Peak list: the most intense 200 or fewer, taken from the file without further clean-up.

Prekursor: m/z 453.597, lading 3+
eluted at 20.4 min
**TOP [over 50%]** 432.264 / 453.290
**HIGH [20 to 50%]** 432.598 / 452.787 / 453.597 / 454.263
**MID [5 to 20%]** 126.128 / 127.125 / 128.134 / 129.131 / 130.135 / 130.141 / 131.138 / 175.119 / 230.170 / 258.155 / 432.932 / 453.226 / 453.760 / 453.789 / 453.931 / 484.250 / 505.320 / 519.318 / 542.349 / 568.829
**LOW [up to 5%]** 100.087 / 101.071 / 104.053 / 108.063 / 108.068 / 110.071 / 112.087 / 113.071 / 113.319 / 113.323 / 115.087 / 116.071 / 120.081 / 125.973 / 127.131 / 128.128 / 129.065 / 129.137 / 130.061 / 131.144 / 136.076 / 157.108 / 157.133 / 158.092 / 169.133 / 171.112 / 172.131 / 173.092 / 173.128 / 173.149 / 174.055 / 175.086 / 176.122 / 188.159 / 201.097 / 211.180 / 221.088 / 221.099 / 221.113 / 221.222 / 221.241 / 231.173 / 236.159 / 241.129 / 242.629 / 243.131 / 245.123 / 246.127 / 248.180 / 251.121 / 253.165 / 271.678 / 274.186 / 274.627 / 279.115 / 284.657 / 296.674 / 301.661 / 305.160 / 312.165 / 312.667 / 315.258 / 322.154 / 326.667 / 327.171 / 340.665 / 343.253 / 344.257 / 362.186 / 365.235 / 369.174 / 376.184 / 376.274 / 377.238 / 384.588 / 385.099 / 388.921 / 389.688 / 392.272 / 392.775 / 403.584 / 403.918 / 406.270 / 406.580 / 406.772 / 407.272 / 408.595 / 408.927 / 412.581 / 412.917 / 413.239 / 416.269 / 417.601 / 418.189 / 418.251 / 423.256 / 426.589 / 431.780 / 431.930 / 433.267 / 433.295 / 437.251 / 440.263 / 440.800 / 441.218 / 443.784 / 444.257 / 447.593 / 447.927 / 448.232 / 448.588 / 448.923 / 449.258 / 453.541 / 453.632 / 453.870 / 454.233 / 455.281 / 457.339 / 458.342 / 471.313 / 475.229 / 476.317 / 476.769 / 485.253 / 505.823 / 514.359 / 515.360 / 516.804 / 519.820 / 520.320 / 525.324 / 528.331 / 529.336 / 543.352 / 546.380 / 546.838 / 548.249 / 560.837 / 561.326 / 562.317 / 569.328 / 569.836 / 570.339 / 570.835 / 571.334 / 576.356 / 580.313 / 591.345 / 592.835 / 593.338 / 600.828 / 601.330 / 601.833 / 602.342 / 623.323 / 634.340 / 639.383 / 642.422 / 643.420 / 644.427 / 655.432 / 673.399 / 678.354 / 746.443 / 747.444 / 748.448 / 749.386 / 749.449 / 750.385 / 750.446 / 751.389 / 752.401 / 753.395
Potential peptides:
#1 (tmt)-IQALRPEM(ox)R, probability 99%
PTMs: a TMT 6/10/11-plex tag on the N-terminus and oxidation on M8; Molecular formula: C55[13C]4H104N17[15N]O16S; Calculated mass: 1357.7703 Da; Backbone bonds with an ion: 7 of 8; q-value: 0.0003; Protein's organism: Oceanidesulfovibrio marinus; Measured neutral mass: 1357.769 Da
Identified fragments:
Q immonium: 101.071
M immonium: 104.053
R-NH3 immonium: 112.087
reporter ion: 126.128
reporter ion: 127.125
reporter ion: 127.131
reporter ion: 128.128
reporter ion: 128.134
reporter ion: 129.131
reporter ion: 129.137
reporter ion: 130.135
reporter ion: 130.141
reporter ion: 131.138
reporter ion: 131.144
y1-H2O: 157.108
y1-NH3: 158.092
y1: 175.119
y1+i: 176.122
intact tag: 230.170
intact tag+i: 231.173
y4-CH4SO²⁺: 242.629
y2-CH4SO: 258.155
y4²⁺: 274.627
a1: 315.258
y2: 322.154
b1: 343.253
b1+i: 344.257
b5²⁺: 406.270
b5²⁺+i: 406.772
b5²⁺+2i: 407.272
precursor-CH4SO³⁺: 432.264
precursor-CH4SO³⁺+i: 432.598
precursor-CH4SO³⁺+2i: 432.932
precursor-CH4SO³⁺+3i: 433.267
precursor-H2O³⁺: 447.593
precursor-H2O³⁺+i: 447.927
precursor³⁺: 453.597
b2: 471.313
y4-CH4SO: 484.250
y4-CH4SO+i: 485.253
a3: 514.359
a3+i: 515.360
b7²⁺: 519.318
b7²⁺+i: 519.820
b7²⁺+2i: 520.320
b3-NH3: 525.324
b3: 542.349
b3+i: 543.352
y4: 548.249
b8²⁺: 592.835
b8²⁺+i: 593.338
b4: 655.432

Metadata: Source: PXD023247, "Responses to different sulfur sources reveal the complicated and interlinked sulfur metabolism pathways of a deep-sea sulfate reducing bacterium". The sample material stems from Oceanidesulfovibrio marinus. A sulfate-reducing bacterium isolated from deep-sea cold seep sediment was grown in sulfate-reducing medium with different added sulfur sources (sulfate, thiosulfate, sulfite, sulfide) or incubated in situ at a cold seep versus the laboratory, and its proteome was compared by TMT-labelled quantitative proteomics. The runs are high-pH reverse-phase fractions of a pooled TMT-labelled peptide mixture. The sample: run type: fraction series; strain: CS1; material: cells. Enzyme: trypsin. Spectra from Q Exactive Plus, fragmentation method HCD.